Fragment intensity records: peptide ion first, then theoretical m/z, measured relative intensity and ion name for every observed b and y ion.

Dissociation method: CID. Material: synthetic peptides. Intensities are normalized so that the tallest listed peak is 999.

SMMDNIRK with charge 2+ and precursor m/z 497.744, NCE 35
147.113	10	y1
219.080	177	b2
265.674	25	y4++
303.214	128	y2
323.188	19	y5++
350.120	21	b3
388.708	668	y6++
416.298	48	y3
454.228	529	y7++
465.147	371	b4
530.341	375	y4
579.190	7	b5
645.368	420	y5
692.274	999	b6
776.408	703	y6
848.375	115	b7
907.449	4	y7

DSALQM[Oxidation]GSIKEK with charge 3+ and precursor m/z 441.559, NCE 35
138.581	1	y2++
147.113	12	y1
202.629	9	y3++
203.066	128	b2
259.171	9	y4++
274.103	59	b3
276.155	8	y2
302.687	9	y5++
331.198	27	y6++
387.187	76	b4
404.715	105	y7++
468.745	434	y8++
515.246	36	b5
517.334	16	y4
525.287	732	y9++
560.805	999	y10++
604.321	47	y11++
604.366	47	y5
661.388	8	y6
662.281	8	b6
806.335	5	b8
1049.566	2	y9

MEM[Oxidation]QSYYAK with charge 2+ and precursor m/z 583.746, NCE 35
218.150	97	y2
261.090	244	b2
316.158	13	y5++
380.187	6	y6++
381.213	288	y3
408.126	117	b3
453.705	364	y7++
518.226	157	y8++
536.184	110	b4
544.277	215	y4
623.216	73	b5
631.309	363	y5
759.367	430	y6
786.280	66	b6
906.403	999	y7
949.343	81	b7
1020.380	108	b8
1035.445	215	y8

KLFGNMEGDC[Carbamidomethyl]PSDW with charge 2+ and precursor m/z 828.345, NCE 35
242.186	7	b2
320.124	73	y2
389.255	45	b3
407.156	11	y3
439.215	1	b8++
446.276	15	b4
496.729	2	b9++
504.209	521	y4
560.319	25	b5
576.744	6	b10++
625.271	15	b11++
664.240	256	y5
668.787	35	b12++
691.360	143	b6
726.300	870	b13++
779.266	23	y6
820.402	61	b7
836.288	58	y7
877.424	49	b8
965.331	119	y8
992.451	380	b9
1096.371	62	y9
1152.481	999	b10
1210.414	48	y10
1249.534	14	b11
1267.435	89	y11
1336.566	138	b12
1414.504	77	y12
1451.593	104	b13
1527.588	3	y13

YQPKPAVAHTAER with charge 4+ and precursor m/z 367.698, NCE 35
175.119	16	y1
188.103	1	y3++
228.786	1	y6+++
238.627	46	y4++
259.142	63	b4++
285.487	1	y8+++
292.129	999	b2
304.162	21	y2
307.668	24	b5++
317.838	203	y9+++
331.515	38	b9+++
343.187	31	b6++
360.537	8	y10+++
375.199	35	y3
388.877	5	b11+++
389.182	7	b3
392.721	87	b7++
392.888	87	y11+++
427.728	34	y8++
428.240	23	b8++
431.891	8	b12+++
435.574	62	y12+++
476.246	824	y4
476.254	824	y9++
496.769	42	b9++
517.277	9	b4
540.301	19	y10++
582.812	1	b11++
588.828	2	y11++
613.305	14	y5
614.330	4	b5
684.342	10	y6
685.367	5	b6
783.411	7	y7
784.435	2	b7
854.448	1	y8
855.472	4	b8
951.501	1	y9

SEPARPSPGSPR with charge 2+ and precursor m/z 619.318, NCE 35
175.119	4	y1
217.082	8	b2
272.172	19	y2
300.659	1	y6++
314.135	2	b3
349.185	3	y7++
359.204	6	y3
363.182	1	b7++
385.172	3	b4
416.225	3	y4
427.236	13	y8++
440.220	1	b9++
462.754	7	y9++
483.736	2	b10++
511.281	999	y10++
513.278	46	y5
532.262	3	b11++
541.273	76	b5
575.802	5	y11++
600.310	15	y6
638.326	3	b6
697.363	296	y7
725.358	18	b7
822.410	1	b8
853.464	3	y8
879.432	12	b9
924.501	1	y9
966.464	48	b10
1021.554	3	y10
1063.517	14	b11

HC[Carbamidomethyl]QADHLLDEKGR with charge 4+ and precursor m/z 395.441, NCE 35
116.574	1	y2++
149.552	1	b2++
163.764	1	y4+++
175.119	17	y1
180.621	21	y3++
202.106	1	y5+++
213.581	8	b3++
232.140	239	y2
245.143	467	y4++
249.100	3	b4++
250.431	1	b6+++
277.496	1	y7+++
288.126	1	b7+++
298.097	18	b2
302.656	4	y5++
306.613	2	b5++
323.182	46	y8+++
359.198	22	y6++
360.235	17	y3
361.524	26	y9+++
375.143	68	b6++
385.204	3	y10+++
415.740	34	y7++
426.155	9	b3
427.890	6	y11+++
449.875	3	b11+++
484.270	58	y8++
488.227	41	b8++
489.278	13	y4
497.193	15	b4
541.783	14	y9++
545.740	999	b9++
577.302	9	y10++
604.305	7	y5
610.262	25	b10++
612.219	35	b5
641.331	1	y11++
674.309	1	b11++
717.389	5	y6
721.346	1	y12++
749.278	16	b6
830.473	1	y7
862.362	1	b7
967.532	1	y8
975.447	1	b8
1082.559	1	y9

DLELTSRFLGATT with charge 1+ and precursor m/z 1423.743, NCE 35
462.256	1	y5
471.245	5	b4
572.293	12	b5
609.324	3	y6
659.325	4	b6
765.425	15	y7
815.426	67	b7
852.457	26	y8
953.505	20	y9
962.494	21	b8
1066.589	291	y10
1075.578	28	b9
1132.600	21	b10
1195.632	29	y11
1203.637	37	b11
1304.684	106	b12
1308.716	999	y12

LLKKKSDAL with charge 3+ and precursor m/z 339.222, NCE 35
132.102	111	y1
178.139	1	b3++
203.139	48	y2
227.175	48	b2
242.186	9	b4++
267.150	1	y5++
306.234	13	b5++
318.166	114	y3
349.750	6	b6++
355.270	3	b3
395.245	155	y7++
405.198	1	y4
407.263	204	b7++
442.782	999	b8++
451.787	299	y8++
483.365	2	b4
533.293	5	y5
611.460	1	b5
661.388	7	y6
698.492	1	b6
789.483	1	y7
813.519	1	b7